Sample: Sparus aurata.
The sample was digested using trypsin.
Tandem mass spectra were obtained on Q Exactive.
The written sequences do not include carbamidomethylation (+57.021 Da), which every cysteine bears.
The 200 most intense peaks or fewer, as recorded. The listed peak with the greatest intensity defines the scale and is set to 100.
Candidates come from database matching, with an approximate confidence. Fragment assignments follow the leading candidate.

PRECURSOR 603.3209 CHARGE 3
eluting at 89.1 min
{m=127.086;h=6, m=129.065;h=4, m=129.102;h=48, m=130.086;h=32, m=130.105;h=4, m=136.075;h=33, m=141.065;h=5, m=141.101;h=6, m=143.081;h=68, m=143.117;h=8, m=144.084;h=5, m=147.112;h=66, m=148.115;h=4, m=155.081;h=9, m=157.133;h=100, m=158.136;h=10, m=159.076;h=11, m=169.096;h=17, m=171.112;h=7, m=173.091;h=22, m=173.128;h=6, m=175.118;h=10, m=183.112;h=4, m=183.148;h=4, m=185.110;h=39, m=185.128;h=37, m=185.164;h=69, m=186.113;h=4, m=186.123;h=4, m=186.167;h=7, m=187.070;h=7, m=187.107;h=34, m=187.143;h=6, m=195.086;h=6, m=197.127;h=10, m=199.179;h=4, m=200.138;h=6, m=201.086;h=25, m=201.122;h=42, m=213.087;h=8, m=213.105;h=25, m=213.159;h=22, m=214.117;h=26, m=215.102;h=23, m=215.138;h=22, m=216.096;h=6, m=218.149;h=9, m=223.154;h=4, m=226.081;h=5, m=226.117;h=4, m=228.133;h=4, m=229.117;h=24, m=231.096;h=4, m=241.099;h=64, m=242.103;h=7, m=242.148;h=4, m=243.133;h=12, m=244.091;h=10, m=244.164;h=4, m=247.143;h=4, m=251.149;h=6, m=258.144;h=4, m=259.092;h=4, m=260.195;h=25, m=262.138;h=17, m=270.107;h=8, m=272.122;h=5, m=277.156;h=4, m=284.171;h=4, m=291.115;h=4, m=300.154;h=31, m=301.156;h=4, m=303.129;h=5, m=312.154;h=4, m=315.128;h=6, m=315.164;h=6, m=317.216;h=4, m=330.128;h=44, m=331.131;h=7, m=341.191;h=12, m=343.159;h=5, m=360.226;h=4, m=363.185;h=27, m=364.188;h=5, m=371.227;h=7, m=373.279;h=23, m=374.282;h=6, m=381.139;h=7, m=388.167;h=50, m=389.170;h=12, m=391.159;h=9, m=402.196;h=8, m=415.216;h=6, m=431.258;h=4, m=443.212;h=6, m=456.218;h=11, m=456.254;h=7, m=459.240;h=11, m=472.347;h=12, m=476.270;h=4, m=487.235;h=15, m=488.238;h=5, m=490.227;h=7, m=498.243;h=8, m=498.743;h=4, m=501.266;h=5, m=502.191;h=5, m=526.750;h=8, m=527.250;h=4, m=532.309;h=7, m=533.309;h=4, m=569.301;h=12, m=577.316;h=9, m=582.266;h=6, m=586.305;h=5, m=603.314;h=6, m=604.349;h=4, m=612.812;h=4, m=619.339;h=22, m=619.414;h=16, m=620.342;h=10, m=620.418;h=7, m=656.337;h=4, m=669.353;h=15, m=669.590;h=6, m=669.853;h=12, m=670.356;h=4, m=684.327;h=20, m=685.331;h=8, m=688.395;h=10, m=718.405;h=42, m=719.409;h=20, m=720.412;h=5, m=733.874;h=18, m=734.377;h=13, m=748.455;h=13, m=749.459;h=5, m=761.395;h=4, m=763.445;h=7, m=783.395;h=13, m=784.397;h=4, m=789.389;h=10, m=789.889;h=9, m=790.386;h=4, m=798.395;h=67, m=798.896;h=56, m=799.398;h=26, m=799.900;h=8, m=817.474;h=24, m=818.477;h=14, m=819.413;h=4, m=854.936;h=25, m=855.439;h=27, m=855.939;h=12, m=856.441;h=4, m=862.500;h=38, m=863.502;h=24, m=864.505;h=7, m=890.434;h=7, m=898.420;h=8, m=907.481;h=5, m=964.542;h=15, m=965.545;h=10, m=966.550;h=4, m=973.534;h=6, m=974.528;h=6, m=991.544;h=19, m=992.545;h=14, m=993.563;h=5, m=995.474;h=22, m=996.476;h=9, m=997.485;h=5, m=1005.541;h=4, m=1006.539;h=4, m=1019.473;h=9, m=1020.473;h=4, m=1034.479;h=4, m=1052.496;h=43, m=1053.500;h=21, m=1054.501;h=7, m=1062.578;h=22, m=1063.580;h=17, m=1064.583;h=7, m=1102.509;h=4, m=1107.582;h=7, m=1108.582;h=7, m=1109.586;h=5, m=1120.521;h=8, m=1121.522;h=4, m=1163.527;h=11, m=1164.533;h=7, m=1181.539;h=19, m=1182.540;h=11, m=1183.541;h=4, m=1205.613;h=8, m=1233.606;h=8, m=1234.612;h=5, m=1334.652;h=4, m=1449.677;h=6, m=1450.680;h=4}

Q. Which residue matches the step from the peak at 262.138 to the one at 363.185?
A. The two peaks differ by 101.047; this matches threonine (T), residue mass 101.048.

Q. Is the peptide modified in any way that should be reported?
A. None to report.

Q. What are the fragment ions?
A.
m/z 147.112: y1
m/z 262.138: y2
m/z 363.185: y3
m/z 476.270: y4
m/z 577.316: y5
m/z 612.812: y10++
m/z 669.353: y11++
m/z 733.874: y12++
m/z 798.395: y13++
m/z 854.936: y14++
m/z 213.159: b2
m/z 129.102: y1-H2O
m/z 130.086: y1-NH3
m/z 173.091: y3-H2O++
m/z 459.240: y4-NH3
m/z 789.389: y13-H2O++
m/z 185.164: a2
m/z 603.314: parent+++
m/z 136.075: imm Y
m/z 130.105: y1-H2O iso1
m/z 148.115: y1 iso1
m/z 186.167: a2 iso1
m/z 364.188: y3 iso1
m/z 669.853: y11++ iso1
m/z 670.356: y11++ iso2
m/z 734.377: y12++ iso1
m/z 789.889: y13-H2O++ iso1
m/z 790.386: y13-H2O++ iso2
m/z 798.896: y13++ iso1
m/z 799.398: y13++ iso2
m/z 799.900: y13++ iso3
m/z 855.439: y14++ iso1
m/z 855.939: y14++ iso2
m/z 856.441: y14++ iso3

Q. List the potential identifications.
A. VLEEIRAQYETITDK 0.99
Probable second peptide in the scan: AIDVDIEGPDVDIDGHK (3+, m/z 603.30): b2 185.128, y2 284.171, b3 300.154, y3 341.191, y4 456.218, y5 569.301, y6 684.327, y7 783.395, y8 898.420, y9 995.474, y10 1052.496, y11 1181.539